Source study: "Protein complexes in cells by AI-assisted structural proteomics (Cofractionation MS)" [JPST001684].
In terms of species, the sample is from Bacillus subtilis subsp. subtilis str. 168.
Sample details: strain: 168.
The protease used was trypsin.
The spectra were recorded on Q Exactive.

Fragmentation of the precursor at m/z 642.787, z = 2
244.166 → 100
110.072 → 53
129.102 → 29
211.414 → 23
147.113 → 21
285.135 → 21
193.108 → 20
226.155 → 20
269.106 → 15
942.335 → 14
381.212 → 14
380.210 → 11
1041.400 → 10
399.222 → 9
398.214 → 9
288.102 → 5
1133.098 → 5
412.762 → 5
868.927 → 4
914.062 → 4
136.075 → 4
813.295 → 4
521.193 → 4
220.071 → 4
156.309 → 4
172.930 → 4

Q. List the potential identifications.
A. HMDHYEEVPK [99%]

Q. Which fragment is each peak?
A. 110.072 -> imm(H), 129.102 -> y1-H2O, 136.075 -> imm(Y), 147.113 -> y1, 226.155 -> y2-H2O, 244.166 -> y2, 269.106 -> b2, 521.193 -> b4, 813.295 -> b6, 942.335 -> b7, 1041.400 -> b8